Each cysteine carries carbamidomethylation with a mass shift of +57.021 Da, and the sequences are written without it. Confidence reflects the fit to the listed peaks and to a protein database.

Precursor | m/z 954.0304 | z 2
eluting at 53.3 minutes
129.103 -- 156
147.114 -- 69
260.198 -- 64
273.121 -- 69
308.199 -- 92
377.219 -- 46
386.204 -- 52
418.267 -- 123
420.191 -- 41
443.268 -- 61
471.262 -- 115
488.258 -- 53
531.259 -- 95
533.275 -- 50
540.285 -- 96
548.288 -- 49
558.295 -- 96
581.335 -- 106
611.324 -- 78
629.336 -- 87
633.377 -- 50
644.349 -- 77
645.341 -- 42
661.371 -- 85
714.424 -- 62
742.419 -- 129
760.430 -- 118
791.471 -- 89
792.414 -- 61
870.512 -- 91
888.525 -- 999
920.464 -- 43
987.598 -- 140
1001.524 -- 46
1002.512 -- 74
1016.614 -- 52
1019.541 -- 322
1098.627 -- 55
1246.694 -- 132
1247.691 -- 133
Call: KFTGNIMQVPPLYSALK [high, 99%]
Formula: C89H143N21O23S | Calculated monoisotopic mass: 1906.0386 Da | Error: +4.0 ppm | Intensity explained: 83% | Bond coverage: 11 of 16 | Protein's organism: Homo sapiens | Order not shown by the fragments: K1-T3, G4-N5, P11-L12, S14-A15
Ions assigned: y1 at 147.114, y2 at 260.198, y4 at 418.267, y5 at 581.335, y7 at 791.471, y8 at 888.525, y9 at 987.598, y11 at 1246.694, b3 at 377.219, b5 at 548.288, b6 at 661.371, b7 at 792.414, b8 at 920.464, b9 at 1019.541, y1-H2O at 129.103, y8-H2O at 870.512, y10-NH3 at 1098.627, b5-NH3 at 531.259, b6-NH3 at 644.349, b9-H2O at 1001.524, b9-NH3 at 1002.512, a6 at 633.377, internal-TGN at 273.121, internal-PPL at 308.199, internal-TGNI at 386.204, internal-FTGN at 420.191, internal-PPLY at 471.262, internal-PPLYS at 558.295, internal-PPLYSA at 629.336, y11 13C at 1247.691

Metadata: The sample analysed here came from Homo sapiens. Ion dissociation was performed by HCD.